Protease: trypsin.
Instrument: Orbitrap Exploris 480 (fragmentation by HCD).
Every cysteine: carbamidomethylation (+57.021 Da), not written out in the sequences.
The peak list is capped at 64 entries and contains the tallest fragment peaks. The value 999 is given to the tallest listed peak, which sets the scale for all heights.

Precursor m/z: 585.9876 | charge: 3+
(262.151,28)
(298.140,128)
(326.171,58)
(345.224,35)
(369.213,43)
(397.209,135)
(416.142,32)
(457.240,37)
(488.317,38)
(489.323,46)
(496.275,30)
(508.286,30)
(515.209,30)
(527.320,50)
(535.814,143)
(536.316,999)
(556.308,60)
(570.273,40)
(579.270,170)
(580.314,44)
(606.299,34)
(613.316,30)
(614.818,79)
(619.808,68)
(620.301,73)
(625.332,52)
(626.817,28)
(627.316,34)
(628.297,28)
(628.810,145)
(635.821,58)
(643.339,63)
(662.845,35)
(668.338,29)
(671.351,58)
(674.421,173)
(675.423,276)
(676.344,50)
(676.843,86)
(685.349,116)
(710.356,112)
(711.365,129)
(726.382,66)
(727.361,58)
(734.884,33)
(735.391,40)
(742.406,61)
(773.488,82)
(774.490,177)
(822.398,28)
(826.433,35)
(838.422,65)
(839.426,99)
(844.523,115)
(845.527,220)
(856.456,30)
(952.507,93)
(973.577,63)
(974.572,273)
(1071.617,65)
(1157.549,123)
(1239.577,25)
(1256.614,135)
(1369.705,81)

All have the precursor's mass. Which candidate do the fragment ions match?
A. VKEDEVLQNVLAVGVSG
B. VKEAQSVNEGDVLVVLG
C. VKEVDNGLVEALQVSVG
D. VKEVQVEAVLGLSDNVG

Option B: VKEAQSVNEGDVLVVLG.

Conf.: secure
Annotated peaks: 416.142: int NEGD; 457.240: int KEAQ; 556.308: b5; 570.273: b11-18^2+; 579.270: b11^2+; 580.314: precursor-17^3+; 619.808: b12-18^2+; 620.301: b12-17^2+; 625.332: b6-18; 628.810: b12^2+; 643.339: b6; 676.344: b13-18^2+; 676.843: b13-17^2+; 685.349: b13^2+; 726.382: b14-17^2+; 734.884: b14^2+; 735.391: b14^2+ isotope; 742.406: b7; 839.426: b8-17; 856.456: b8; 1157.549: b11; 1239.577: b12-17; 1256.614: b12; 1369.705: b13
Likely interfering peptide: VPEAVSVLLSR (2+), giving 262.151: y2; 326.171: b3; 397.209: b4; 488.317: y4; 496.275: b5; 674.421: y6; 773.488: y7; 844.523: y8